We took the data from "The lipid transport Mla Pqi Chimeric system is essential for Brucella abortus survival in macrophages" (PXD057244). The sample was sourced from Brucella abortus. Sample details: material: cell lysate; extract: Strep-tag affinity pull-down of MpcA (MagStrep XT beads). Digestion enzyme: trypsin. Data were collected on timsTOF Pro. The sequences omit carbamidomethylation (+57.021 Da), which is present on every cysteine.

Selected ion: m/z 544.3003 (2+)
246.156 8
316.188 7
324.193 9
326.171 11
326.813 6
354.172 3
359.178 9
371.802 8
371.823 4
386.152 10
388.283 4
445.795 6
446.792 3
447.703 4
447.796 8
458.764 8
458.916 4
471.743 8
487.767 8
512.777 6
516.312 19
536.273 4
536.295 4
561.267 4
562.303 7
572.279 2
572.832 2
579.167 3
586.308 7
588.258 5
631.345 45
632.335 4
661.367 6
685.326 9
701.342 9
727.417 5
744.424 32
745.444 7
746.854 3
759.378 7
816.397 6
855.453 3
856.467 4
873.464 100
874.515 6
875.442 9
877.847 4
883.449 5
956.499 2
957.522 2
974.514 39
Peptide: LTELDELVR
Estimated confidence: probable
Alternatives: none found
Modifications: none | Elemental formula: C47H82N12O17 | Precursor mass error: -5.6 ppm | Share of listed intensity explained: 55% | Backbone bonds with an ion: 6 of 8 | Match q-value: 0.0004 | Protein: Isoleucine--tRNA ligase (ileS, P0C123) | Location: 732-740 | Stretches of unproven order: L7-R9
Interpreted peaks: y7 (873.464), y5 (631.345), y8 (974.514), y6 (744.424), y4 (516.312), b3-H2O (326.171), b6 (701.342), y8²⁺ (487.767), a3 (316.188), y7-H2O (855.453), y8-H2O (956.499)